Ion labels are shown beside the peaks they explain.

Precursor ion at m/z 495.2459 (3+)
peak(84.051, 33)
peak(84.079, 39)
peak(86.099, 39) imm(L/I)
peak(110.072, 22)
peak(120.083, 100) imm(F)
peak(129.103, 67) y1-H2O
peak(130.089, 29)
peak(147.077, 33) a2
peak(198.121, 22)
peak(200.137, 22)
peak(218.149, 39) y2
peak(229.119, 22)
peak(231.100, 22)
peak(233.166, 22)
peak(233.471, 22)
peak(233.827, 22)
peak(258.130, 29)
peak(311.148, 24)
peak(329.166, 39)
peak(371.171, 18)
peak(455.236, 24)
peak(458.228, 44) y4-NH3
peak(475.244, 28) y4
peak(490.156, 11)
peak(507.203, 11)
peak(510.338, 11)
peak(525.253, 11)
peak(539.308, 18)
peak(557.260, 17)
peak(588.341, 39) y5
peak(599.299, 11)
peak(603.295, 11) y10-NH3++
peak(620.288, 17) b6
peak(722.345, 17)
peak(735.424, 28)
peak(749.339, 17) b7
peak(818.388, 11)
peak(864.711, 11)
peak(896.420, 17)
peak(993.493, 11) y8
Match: SSSKTEEFLQEAK
Confidence: very high
Modified residues: none
Cleavages seen: 6 of 12
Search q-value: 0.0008
From protein: 6-phosphogluconate dehydrogenase, NADP(+)-dependent, decarboxylating (gndA, P80859)
Protein positions: 35-47
Organism: Bacillus subtilis
Order not shown by the fragments: S1-T5, Q10-E11, A12-K13

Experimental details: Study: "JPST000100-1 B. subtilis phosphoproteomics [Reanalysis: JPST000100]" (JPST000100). Sample: Bacillus subtilis. Experimental condition: extract: phosphopeptide enrichment. Digested with trypsin. Data were collected on TripleTOF 5600.